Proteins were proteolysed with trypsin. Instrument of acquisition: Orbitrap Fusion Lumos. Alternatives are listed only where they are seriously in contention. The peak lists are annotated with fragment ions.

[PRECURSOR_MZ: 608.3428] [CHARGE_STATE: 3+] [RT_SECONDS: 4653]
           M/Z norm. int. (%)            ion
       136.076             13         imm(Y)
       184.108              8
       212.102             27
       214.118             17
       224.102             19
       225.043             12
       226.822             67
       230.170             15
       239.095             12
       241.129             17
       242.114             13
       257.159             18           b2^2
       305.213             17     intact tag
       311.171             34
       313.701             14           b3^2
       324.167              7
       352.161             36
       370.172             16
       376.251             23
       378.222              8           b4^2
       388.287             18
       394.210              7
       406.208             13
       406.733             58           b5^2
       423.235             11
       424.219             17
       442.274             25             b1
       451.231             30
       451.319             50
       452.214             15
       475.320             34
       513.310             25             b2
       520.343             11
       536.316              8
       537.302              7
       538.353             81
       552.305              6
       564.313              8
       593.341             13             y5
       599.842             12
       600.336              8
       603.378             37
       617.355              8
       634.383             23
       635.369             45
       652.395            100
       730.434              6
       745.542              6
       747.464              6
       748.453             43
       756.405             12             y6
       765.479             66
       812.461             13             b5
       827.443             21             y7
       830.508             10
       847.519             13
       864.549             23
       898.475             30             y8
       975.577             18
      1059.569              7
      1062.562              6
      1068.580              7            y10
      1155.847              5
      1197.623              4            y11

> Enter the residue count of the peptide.
Residues: 14.

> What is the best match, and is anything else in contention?
[TMTpro]-HALEGIAAYYAALR
Confidence: confident, 99%

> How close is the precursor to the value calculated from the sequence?
The m/z calculates to 608.3427, so the error is +0.2 ppm.